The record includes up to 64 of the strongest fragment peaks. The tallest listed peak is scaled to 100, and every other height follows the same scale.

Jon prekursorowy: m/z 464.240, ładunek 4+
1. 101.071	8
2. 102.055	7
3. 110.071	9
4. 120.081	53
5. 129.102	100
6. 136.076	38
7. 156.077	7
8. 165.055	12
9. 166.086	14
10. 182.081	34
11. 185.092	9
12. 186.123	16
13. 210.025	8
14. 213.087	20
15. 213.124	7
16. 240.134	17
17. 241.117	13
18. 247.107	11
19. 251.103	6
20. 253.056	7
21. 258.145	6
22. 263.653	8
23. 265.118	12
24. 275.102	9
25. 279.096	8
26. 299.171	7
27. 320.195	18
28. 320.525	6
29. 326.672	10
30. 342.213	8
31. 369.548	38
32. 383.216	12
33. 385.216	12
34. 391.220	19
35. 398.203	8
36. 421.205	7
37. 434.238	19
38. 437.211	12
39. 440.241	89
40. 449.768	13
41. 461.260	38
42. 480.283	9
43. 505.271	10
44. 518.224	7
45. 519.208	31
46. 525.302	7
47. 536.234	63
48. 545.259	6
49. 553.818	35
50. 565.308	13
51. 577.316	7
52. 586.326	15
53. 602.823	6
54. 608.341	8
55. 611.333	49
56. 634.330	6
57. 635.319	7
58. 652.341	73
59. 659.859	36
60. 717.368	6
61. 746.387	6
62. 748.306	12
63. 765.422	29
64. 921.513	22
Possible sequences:
- KEYDPDGKGVISKRDF (confidence 99%)
Monoisotopic mass: 1852.9319 Da; Protein: Ryanodine receptor 2 (RYR2, Q92736); Precursor neutral mass: 1852.931 Da; Order not shown by the fragments: K1-E2, G9-V10, R14-D15
Assigned peaks:
1. 101.071	8 = ?
2. 102.055	7 = imm(E)
3. 110.071	9 = ?
4. 120.081	53 = imm(F)
5. 129.102	100 = ?
6. 136.076	38 = imm(Y)
7. 156.077	7 = ?
8. 165.055	12 = ?
9. 166.086	14 = y1
10. 182.081	34 = ?
11. 185.092	9 = DP-CO internal
12. 186.123	16 = GK internal
13. 210.025	8 = ?
14. 213.087	20 = DP internal
15. 213.124	7 = ?
16. 240.134	17 = b2-H2O
17. 241.117	13 = b2-NH3
18. 247.107	11 = ?
19. 251.103	6 = YD-CO internal
20. 253.056	7 = ?
21. 258.145	6 = b2
22. 263.653	8 = ?
23. 265.118	12 = ?
24. 275.102	9 = ?
25. 279.096	8 = YD internal
26. 299.171	7 = ?
27. 320.195	18 = ?
28. 320.525	6 = ?
29. 326.672	10 = y5++
30. 342.213	8 = GKGV internal
31. 369.548	38 = y10+++
32. 383.216	12 = y6++
33. 385.216	12 = ?
34. 391.220	19 = ?
35. 398.203	8 = PDGK internal
36. 421.205	7 = b3
37. 434.238	19 = ?
38. 437.211	12 = y3
39. 440.241	89 = y12+++
40. 449.768	13 = ?
41. 461.260	38 = y8++
42. 480.283	9 = ?
43. 505.271	10 = ?
44. 518.224	7 = b4-H2O
45. 519.208	31 = b4-NH3
46. 525.302	7 = y9++
47. 536.234	63 = b4
48. 545.259	6 = b10++
49. 553.818	35 = y10++
50. 565.308	13 = y4
51. 577.316	7 = ?
52. 586.326	15 = ?
53. 602.823	6 = y11-NH3++
54. 608.341	8 = ?
55. 611.333	49 = y11++
56. 634.330	6 = y5-H2O
57. 635.319	7 = y5-NH3
58. 652.341	73 = y5
59. 659.859	36 = y12++
60. 717.368	6 = y13++
61. 746.387	6 = ?
62. 748.306	12 = b6
63. 765.422	29 = y6
64. 921.513	22 = y8

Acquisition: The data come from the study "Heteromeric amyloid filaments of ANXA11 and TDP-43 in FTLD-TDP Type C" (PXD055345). Organism of origin: Homo sapiens. Sample conditions: material: prefrontal cortex, sarkosyl-insoluble filament extract; clinical group: FTLD-TDP type C; extract: sarkosyl-insoluble, chymotrypsin digest; fraction: 2. Cleavage enzyme: chymotrypsin. Instrument: Q Exactive Plus, HCD.